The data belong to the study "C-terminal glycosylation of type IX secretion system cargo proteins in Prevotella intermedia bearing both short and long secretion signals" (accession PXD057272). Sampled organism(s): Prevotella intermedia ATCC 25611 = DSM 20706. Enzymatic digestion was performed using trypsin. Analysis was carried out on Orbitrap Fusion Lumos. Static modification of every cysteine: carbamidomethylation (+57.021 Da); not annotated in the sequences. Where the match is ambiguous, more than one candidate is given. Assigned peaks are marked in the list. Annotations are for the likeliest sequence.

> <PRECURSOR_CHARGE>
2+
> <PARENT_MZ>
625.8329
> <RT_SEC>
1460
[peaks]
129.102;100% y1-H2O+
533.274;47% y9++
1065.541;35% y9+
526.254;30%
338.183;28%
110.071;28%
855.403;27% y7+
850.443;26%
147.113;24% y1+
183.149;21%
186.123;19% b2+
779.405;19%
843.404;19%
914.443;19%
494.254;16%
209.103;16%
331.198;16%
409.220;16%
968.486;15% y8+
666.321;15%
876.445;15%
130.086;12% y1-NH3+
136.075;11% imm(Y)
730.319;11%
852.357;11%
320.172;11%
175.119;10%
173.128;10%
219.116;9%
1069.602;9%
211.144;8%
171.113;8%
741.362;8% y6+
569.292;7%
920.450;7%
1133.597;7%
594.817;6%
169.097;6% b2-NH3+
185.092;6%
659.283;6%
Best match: GKPLNCYGLTK
Confidence: 0.99
Other contenders: n/a
Modified residues: only the fixed ones; Elemental formula: C55H91N15O16S; Theoretical neutral mass: 1249.6489 Da
Apparently also in the isolation window: SIHALASM[+15.9949]SYR/2 at m/z 626.31, with y1+ 175.119, b3+ 338.183, b4+ 409.220, y5+ 659.283, y6+ 730.319, y7+ 843.404, b9+ 914.443